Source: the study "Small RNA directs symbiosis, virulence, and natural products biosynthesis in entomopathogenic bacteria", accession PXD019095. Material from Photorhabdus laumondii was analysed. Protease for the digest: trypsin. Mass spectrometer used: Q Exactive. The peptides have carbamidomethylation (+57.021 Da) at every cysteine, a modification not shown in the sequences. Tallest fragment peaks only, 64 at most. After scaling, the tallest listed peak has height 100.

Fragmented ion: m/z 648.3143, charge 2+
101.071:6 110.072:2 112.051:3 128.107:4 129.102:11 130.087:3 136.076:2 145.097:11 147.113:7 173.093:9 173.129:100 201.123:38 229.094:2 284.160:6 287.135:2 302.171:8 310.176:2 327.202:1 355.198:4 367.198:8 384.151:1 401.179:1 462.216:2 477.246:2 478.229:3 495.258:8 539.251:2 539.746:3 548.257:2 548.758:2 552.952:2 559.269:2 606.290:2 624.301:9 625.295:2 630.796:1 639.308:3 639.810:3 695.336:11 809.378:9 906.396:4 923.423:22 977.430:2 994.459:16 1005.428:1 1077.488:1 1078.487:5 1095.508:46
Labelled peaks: 147.113 y(1) | 310.176 y(2) | 367.198 y(3) | 495.258 y(4) | 624.301 y(5) | 695.336 y(6) | 809.378 y(7) | 923.423 y(8) | 462.216 y(8)++ | 994.459 y(9) | 1095.508 y(10) | 548.257 y(10)++ | 201.123 b(2) | 302.171 b(3) | 129.102 y(1)-H2O | 130.087 y(1)-NH3 | 477.246 y(4)-H2O | 478.229 y(4)-NH3 | 606.290 y(5)-H2O | 906.396 y(8)-NH3 | 977.430 y(9)-NH3 | 1077.488 y(10)-H2O | 1078.487 y(10)-NH3 | 539.251 y(10)-H2O++ | 539.746 y(10)-NH3++ | 284.160 b(3)-H2O | 355.198 b(4)-H2O | 173.129 a(2) | 639.308 precursor-H2O++ | 145.097 int(TA-CO) | 173.093 int(TA) | 229.094 int(NN) | 287.135 int(TAN) | 401.179 int(TANN) | 101.071 immonium Q | 136.076 immonium Y | 548.758 y(10)++ 13C | 625.295 y(5) 13C | 639.810 precursor-H2O++ 13C
What it could be: {"TVTANNAEQGYK": "99%"}
Formula: C54H86N16O21; Intensity explained: 95%; Backbone bonds with an ion: 10 of 11; Species: Photorhabdus laumondii; Measured neutral mass: 1294.614 Da; Stretches of unproven order: T1-V2